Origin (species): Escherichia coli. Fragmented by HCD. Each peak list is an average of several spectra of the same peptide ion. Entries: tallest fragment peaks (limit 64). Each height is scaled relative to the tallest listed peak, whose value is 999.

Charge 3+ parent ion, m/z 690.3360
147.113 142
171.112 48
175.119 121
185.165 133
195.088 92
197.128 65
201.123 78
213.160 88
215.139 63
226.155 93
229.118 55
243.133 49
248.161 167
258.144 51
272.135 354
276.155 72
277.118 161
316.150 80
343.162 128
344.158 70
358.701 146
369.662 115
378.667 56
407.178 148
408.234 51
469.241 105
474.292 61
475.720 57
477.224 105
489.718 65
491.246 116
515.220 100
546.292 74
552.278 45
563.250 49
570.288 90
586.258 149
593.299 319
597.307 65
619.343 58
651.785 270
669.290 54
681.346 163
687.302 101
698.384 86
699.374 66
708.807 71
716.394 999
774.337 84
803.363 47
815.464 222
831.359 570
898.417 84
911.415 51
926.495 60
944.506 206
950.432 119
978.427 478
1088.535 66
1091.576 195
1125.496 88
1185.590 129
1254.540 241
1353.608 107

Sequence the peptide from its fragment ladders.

A precursor at m/z 690.3360 with charge 3+ means a neutral mass of 2067.986 Da.

The y ladder begins at 19.018 (water plus a proton) and is read from the C-terminus:
y1 147.113: +128.095 = K
y2 248.161: +101.048 = T
y4 491.246: +243.085 = a gap (could be D + Q, or E + N, or G + W, in either order)
y5 619.343: +128.097 = K
y6 716.394: +97.051 = P
y7 815.464: +99.070 = V
y8 944.506: +129.042 = E
y9 1091.576: +147.070 = F
Last y ion to whole peptide (MH+): 977.42 = a gap of unknown composition

b ions, from the N-terminus, starting at a proton (1.007):
b2 272.135: +271.128 = a gap (could be D + R, in either order)
b ion 515.220: +243.085 = a gap (could be D + Q, or E + N, or G + W, in either order)
b ion 586.258: +71.038 = A
b ion 687.302: +101.044 = T
b ion 774.337: +87.035 = S
b ion 831.359: +57.022 = G
b ion 978.427: +147.068 = F
b ion 1125.496: +147.069 = F
b ion 1254.540: +129.044 = E
b ion 1353.608: +99.068 = V

Sequence with mass gaps: <271.128><243.085>ATSGFFEVPK<243.085>TK.

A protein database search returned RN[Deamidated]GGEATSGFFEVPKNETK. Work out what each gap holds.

RN[Deamidated] weighs 271.128, for the gap of 271.128.
GGE weighs 243.086, for the gap of 243.085.
NE weighs 243.086, for the gap of 243.085.
Its calculated mass is 2067.986 Da, and the precursor gives 2067.986.

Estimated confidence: high, 99%
Marked peaks:
* 716.394 = y6
* 831.359 = b9
* 978.427 = b10
* 272.135 = b2
* 1254.540 = b12
* 815.464 = y7
* 944.506 = y8
* 1091.576 = y9
* 248.161 = y2
* 277.118 = internal FE
* 586.258 = b6
* 407.178 = b9-H2O^2
* 358.701 = y6^2
* 147.113 = y1
* 950.432 = a10
* 491.246 = y4
* 1353.608 = b13
* 469.241 = internal PKNE
* 687.302 = b7
* 515.220 = b5
* 226.155 = internal PK
* 570.288 = internal PKNET
* 1125.496 = b11
* 698.384 = y6-H2O
* 774.337 = b8
* 201.123 = internal EV-CO
* 546.292 = y9^2
* 344.158 = b7^2
* 699.374 = y6-NH3
* 197.128 = internal VP
* 489.718 = b10^2
* 926.495 = y8-H2O
* 619.343 = y5
* 378.667 = b8-H2O^2
* 229.118 = internal EV
* 669.290 = b7-H2O
* 911.415 = b17^2
* 408.234 = y7^2
* 563.250 = b11^2
* 803.363 = a9